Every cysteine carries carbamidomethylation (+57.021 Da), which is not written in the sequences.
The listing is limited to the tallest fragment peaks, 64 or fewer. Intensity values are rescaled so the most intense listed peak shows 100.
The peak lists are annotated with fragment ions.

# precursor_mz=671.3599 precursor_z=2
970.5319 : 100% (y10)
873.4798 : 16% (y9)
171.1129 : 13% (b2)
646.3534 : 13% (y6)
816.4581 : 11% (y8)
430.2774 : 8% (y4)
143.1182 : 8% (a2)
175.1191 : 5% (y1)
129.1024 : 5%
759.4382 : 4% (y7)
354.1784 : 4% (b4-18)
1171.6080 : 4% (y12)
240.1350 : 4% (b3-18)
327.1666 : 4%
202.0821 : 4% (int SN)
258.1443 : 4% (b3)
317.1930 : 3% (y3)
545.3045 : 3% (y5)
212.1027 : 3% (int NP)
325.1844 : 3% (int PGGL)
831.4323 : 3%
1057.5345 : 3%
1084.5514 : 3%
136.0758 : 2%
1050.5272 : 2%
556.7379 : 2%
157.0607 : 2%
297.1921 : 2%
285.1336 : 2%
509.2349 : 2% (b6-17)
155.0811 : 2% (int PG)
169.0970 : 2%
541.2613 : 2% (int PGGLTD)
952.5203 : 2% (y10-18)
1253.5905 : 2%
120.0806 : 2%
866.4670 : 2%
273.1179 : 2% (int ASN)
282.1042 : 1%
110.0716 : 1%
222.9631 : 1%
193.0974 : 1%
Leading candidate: VASNPGGLTDIAAR
How sure: near certain
PTMs: none
Molecular formula: C56H96N18O20
Error: +0.3 ppm
Matched intensity: 84%
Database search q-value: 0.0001
Order not fixed by the main ion series: V1-A2

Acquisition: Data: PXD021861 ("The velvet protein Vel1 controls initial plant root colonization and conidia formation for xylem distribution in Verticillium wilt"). Origin (species): Verticillium dahliae JR2. The digestion used trypsin. For these measurements the instrument was Q Exactive HF. Note that fragments of known charge are reported as if singly charged.